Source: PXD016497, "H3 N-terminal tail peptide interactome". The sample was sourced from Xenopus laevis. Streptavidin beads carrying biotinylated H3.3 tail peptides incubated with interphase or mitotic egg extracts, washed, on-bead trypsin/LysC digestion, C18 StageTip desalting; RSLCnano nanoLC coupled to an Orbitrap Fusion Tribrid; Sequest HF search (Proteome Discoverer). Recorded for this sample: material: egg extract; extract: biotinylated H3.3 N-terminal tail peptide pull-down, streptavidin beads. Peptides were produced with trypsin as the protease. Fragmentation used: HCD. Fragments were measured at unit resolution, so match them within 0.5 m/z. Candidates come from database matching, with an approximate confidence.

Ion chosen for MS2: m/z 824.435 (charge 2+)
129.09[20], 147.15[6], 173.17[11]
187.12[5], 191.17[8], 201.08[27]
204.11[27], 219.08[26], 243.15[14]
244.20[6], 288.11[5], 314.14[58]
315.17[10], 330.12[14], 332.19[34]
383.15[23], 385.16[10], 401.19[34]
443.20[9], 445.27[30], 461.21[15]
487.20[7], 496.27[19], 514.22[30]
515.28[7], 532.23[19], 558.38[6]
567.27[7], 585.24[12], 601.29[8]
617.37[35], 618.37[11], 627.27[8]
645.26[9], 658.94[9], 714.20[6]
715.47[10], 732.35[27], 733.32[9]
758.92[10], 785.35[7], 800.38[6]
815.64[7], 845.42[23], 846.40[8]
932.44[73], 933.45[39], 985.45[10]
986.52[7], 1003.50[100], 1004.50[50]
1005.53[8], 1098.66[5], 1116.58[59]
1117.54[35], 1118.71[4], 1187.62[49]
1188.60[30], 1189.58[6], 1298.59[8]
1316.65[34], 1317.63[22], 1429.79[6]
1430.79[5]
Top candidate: MSIEALASLDGDLKGK, probability 0.99
Modified residues: none
Formula: C70H122N18O25S
Calculated mass: 1646.8549 Da
Intensity explained: 81%
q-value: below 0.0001
Observed mass: 1646.855 Da
Order taken from the database: G11-D12
Annotation: 129.09 is y1-H2O; 147.15 is y1; 187.12 is y2-NH3; 191.17 is a2; 201.08 is b2-H2O; 204.11 is y2; 219.08 is b2; 314.14 is b3-H2O or y3-H2O; 332.19 is y3; 443.20 is b4-H2O; 445.27 is y4; 461.21 is b4; 514.22 is b5-H2O; 515.28 is b5-H2O+i; 532.23 is b5; 617.37 is y6; 618.37 is y6+i; 627.27 is b6-H2O; 645.26 is b6; 658.94 is y13(2+); 715.47 is y14(2+); 732.35 is y7; 733.32 is y7+i; 758.92 is y15(2+); 785.35 is b8-H2O; 845.42 is y8; 846.40 is y8+i; 932.44 is y9; 933.45 is y9+i; 985.45 is y10-H2O; 1003.50 is y10; 1004.50 is y10+i; 1098.66 is y11-H2O; 1116.58 is y11; 1117.54 is y11+i; 1187.62 is y12; 1188.60 is y12+i; 1316.65 is y13; 1317.63 is y13+i; 1429.79 is y14; 1430.79 is y14+i